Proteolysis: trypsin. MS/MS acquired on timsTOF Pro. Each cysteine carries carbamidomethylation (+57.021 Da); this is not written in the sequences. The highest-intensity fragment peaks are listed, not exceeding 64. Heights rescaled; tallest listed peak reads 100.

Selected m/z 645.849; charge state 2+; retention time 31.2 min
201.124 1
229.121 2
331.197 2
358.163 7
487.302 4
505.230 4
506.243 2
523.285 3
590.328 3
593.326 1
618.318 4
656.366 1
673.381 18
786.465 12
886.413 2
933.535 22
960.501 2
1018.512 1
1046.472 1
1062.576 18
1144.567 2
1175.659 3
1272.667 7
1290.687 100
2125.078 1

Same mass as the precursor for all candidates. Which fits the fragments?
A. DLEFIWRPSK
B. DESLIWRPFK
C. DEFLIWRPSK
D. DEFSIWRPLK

The answer is A.

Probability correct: 99%
Matched peaks: p at 1290.69, y7 at 933.54, y5 at 673.38, y8 at 1062.58, y6 at 786.47, b3 at 358.16, b4 at 505.23, b5 at 618.32, y4 at 487.30, y8-NH3++ at 523.29, y9 at 1175.66, b2 at 229.12, y3 at 331.20, b9 at 1144.57, b7 at 960.50, a2 at 201.12